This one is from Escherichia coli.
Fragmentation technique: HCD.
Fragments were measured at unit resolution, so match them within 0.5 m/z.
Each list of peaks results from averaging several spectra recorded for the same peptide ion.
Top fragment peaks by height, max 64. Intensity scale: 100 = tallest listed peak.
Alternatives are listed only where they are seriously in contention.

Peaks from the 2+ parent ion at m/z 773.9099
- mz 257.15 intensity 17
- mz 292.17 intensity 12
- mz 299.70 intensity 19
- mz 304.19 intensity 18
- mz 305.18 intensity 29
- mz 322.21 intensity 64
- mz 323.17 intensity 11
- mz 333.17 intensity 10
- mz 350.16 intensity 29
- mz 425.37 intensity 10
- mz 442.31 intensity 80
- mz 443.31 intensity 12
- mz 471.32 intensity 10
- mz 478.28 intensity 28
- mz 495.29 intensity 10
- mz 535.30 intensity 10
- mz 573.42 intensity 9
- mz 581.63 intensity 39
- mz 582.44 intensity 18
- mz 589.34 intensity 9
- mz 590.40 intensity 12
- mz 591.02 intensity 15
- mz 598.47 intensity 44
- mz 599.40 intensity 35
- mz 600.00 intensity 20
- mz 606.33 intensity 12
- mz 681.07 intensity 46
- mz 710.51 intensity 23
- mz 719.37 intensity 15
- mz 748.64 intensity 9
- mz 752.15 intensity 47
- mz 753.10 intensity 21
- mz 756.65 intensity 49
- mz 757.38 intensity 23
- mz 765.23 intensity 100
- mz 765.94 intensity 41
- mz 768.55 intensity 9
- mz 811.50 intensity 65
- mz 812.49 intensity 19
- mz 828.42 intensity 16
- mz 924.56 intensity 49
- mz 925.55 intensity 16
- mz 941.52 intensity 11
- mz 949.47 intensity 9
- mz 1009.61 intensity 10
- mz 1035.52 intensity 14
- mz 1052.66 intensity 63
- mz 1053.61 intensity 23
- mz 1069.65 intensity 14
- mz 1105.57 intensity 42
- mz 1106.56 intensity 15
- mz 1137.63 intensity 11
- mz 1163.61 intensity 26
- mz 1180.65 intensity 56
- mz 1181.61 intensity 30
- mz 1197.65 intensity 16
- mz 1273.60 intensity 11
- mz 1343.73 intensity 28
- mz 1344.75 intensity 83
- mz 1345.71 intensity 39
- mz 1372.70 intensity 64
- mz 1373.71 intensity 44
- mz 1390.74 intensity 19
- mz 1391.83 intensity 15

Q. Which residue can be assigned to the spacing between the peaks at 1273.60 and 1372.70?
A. That is a gap of 99.10, so it matches valine (V) (residue mass 99.07).

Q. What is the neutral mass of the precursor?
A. It is 1545.805 Da, since (m/z − 1.00728) × 2 gives that value.

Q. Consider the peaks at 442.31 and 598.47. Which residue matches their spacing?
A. A difference of 156.16 is observed; it matches arginine (R), residue mass 156.10.

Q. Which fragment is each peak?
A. y(2)-NH3 257.15; a(2) 322.21; b(2) 350.16; y(4)-NH3 425.37; y(4) 442.31; y(4) M+1 443.31; y(8)++ 471.32; b(3) 478.28; y(9)++ 535.30; b(4)-NH3 589.34; y(5) 598.47; b(4) 606.33; y(11)++ 681.07; b(5) 719.37; prec-H2O++ 765.23; y(7)-NH3 811.50; y(7)-NH3 M+1 812.49; y(7) 828.42; y(8)-NH3 924.56; y(8)-NH3 M+1 925.55; y(8) 941.52; b(7) 949.47; y(9)-NH3 1052.66; y(9)-NH3 M+1 1053.61; y(9) 1069.65; b(8) 1105.57; b(8) M+1 1106.56; y(10) 1197.65; b(10) 1273.60; y(11)-NH3 1343.73; b(11) 1372.70; b(11) M+1 1373.71

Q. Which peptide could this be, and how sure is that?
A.
1. WYQQLTERPAVR [0.99]

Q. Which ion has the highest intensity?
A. The peak at m/z 765.23 belongs to prec-H2O++, i.e. the whole peptide after loss of water.

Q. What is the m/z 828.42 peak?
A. m/z 828.42 = y(7); the last 7 residues (TERPAVR), charge 1+.

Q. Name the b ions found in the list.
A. b2, b3, b4, b5, b7, b8, b10 and b11.